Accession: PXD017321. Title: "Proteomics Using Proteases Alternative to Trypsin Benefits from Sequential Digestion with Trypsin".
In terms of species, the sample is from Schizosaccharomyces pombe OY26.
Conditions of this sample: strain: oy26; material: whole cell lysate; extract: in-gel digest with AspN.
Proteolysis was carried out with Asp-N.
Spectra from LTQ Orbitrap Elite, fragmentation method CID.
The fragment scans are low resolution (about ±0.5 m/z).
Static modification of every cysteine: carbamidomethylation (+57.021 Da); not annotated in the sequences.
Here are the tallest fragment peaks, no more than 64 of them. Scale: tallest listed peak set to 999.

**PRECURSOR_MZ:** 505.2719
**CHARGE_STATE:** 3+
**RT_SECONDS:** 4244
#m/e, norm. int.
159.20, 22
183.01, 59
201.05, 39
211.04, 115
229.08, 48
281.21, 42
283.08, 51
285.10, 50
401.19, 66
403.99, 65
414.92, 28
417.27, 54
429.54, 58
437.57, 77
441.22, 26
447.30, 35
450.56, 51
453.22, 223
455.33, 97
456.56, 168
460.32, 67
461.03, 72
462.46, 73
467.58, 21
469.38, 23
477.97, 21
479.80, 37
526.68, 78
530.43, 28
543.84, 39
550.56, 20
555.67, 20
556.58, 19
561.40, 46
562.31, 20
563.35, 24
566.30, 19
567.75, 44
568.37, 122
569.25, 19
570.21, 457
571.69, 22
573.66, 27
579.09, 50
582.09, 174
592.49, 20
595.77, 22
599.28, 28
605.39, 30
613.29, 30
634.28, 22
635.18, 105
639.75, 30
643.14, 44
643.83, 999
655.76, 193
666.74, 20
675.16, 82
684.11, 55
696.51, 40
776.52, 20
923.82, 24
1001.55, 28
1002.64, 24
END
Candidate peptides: {"[+42.0106]-DAFSKNLKLGIHE": 0.80}
Measured neutral mass: 1512.794 Da
Ion assignments:
- 285.10: y2
- 455.33: y4
- 568.37: y5
- 696.51: y6
- 462.46: y8^2
- 570.21: y10^2
- 643.83: y11^2
- 229.08: b2
- 530.43: b9^2
- 684.11: b12^2
- 456.56: b12^3
- 635.18: y11-NH3^2
- 211.04: b2-H2O
- 675.16: b12-H2O^2
- 201.05: a2
- 453.22: y12^3 or y8-H2O^2
- 569.25: y5 iso1